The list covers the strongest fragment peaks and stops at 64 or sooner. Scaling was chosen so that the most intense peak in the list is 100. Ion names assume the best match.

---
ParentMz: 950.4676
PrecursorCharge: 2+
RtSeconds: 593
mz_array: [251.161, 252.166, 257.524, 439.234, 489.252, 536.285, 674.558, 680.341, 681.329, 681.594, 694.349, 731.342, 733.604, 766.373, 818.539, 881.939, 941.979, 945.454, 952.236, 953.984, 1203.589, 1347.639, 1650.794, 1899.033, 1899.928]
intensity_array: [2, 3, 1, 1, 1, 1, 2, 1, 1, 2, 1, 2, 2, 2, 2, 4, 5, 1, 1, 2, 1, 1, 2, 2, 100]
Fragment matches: y6 (680.341); y13(2+) (731.342); y16(2+) +ITS (881.939); b4 (439.234); b5 +P (536.285); b7 +SA (694.349); y4-NH3 (489.252); y12-NH3 (1347.639); precursor (1899.928)
Top candidate: HITSPSASYYLSSPYAR
Confidence: 0.90
Molecular formula: C86H126N22O27 | Theoretical neutral mass: 1898.9163 Da | Precursor error: +2.3 ppm | Intensity explained: 79% | Bonds covered: 5 of 16

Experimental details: Proteolytic enzyme: trypsin.